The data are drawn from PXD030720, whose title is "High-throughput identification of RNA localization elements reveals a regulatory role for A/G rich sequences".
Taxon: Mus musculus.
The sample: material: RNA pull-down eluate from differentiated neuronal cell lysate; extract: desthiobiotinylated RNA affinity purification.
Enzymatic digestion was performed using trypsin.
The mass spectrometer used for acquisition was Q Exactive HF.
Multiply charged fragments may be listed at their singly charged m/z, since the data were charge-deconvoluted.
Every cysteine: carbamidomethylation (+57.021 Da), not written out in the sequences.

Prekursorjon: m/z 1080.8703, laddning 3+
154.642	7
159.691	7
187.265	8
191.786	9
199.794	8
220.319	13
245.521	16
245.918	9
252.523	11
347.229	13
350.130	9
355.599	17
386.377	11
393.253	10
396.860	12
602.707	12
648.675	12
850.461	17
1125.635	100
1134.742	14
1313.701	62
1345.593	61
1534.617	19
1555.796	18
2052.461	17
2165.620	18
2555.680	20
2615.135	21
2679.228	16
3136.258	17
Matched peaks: 1125.635 = y11, 1313.701 = y13, 1345.593 = b13
Suggested sequence: RDTSSNDINGGVEPTPSTVSTPSPSADLLGLR, 0.60